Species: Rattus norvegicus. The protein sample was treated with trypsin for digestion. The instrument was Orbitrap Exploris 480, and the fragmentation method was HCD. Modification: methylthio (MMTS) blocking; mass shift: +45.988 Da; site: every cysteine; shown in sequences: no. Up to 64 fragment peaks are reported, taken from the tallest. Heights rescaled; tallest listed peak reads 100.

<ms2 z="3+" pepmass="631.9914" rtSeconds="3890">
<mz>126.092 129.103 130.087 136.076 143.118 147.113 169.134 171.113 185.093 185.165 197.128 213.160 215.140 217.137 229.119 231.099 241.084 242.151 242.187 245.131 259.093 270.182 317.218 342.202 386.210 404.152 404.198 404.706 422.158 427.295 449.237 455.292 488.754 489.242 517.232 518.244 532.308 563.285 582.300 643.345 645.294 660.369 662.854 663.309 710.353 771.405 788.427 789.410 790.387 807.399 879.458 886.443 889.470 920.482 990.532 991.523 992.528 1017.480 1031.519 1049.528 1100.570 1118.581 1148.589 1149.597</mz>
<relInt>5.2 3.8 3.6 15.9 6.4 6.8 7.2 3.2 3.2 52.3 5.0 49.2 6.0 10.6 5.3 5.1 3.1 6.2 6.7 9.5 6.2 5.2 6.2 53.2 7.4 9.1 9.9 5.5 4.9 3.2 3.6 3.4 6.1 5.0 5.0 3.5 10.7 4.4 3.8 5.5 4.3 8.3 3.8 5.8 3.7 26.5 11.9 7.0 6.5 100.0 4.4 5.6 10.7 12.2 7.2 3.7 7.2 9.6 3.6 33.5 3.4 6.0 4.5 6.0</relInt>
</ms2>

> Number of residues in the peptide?
The peptide is 17 residues long.

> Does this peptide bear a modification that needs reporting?
No, nothing to report.

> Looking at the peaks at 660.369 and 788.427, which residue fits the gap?
Difference 128.058, in line with glutamine (Q) (residue mass 128.059).

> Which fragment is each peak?
147.113 [y1], 317.218 [y3], 532.308 [y5], 660.369 [y6], 788.427 [y7], 889.470 [y8], 990.532 [y9], 1118.581 [y11], 259.093 [b2], 422.158 [b3], 663.309 [b5], 129.103 [y1-H2O], 130.087 [y1-NH3], 242.187 [y2-H2O], 643.345 [y6-NH3], 771.405 [y7-NH3], 386.210 [y7-NH3(2+)], 1100.570 [y11-H2O], 241.084 [b2-H2O], 404.152 [b3-H2O], 517.232 [b4-H2O], 645.294 [b5-H2O], 886.443 [b8-H2O], 231.099 [a2], 242.151 [internal IGA], 136.076 [Imm-Y]

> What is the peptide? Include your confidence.
EEYLQIGATTQQSQGLK (very high)
Likely interfering peptide: IVEIPFNSTNK (2+), giving 213.160 [b2], 342.202 [b3], 449.237 [y4], 807.399 [y7], 920.482 [y8], 1049.528 [y9], 1148.589 [y10]